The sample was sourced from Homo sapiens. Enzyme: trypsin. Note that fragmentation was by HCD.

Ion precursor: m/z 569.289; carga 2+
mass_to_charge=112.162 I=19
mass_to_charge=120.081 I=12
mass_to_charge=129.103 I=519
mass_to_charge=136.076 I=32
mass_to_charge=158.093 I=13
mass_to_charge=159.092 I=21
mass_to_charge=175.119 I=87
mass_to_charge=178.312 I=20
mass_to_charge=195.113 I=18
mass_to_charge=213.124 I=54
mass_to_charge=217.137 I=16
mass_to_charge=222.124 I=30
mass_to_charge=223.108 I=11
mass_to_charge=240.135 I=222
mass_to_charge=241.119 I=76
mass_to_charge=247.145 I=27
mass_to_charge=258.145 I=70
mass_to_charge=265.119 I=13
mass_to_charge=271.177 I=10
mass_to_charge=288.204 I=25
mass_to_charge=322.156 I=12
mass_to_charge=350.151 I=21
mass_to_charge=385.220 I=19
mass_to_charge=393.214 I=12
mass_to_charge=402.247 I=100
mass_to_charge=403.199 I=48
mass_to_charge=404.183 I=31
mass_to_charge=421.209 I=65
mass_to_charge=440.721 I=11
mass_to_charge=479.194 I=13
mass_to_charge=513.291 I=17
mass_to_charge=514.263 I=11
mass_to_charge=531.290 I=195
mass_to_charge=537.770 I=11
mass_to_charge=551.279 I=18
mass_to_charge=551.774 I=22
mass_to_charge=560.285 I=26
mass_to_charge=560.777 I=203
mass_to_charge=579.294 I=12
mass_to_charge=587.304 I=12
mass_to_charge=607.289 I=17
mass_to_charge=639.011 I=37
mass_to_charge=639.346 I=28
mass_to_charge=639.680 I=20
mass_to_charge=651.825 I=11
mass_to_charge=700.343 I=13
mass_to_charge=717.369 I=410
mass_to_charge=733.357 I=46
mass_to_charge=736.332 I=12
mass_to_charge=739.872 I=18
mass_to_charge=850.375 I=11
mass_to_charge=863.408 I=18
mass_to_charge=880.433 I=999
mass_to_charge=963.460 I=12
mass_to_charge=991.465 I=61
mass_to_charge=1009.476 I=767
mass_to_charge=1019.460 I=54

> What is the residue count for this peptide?
Its length is 8 residues.

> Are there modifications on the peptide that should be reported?
The answer is no.

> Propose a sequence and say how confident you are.
* KEYWENLR, probability 99%

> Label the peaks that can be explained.
136.08 (imm. Y), 158.09 (y1-NH3), 159.09 (imm. W), 175.12 (y1), 240.14 (b2-H2O), 241.12 (b2-NH3), 258.15 (b2), 271.18 (y2-NH3), 288.20 (y2), 322.16 (int YW-CO), 350.15 (int YW), 385.22 (y3-NH3), 393.21 (a3), 402.25 (y3), 403.20 (b3-H2O), 404.18 (b3-NH3), 421.21 (b3), 440.72 (y6^2), 479.19 (int EYW), 514.26 (y4-NH3), 531.29 (y4), 560.29 (parent-H2O^2), 560.78 (parent-NH3^2), 579.29 (a4), 607.29 (b4), 700.34 (y5-NH3), 717.37 (y5), 736.33 (b5), 850.38 (b6), 863.41 (y6-NH3), 880.43 (y6), 963.46 (b7), 991.47 (y7-H2O), 1009.48 (y7)

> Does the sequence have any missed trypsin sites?
It contains 1, located after K1.

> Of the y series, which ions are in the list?
y1, y2, y3, y4, y5, y6 and y7.

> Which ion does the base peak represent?
For m/z 880.433, the assignment is y6: the last 6 residues (YWENLR), charge 1+.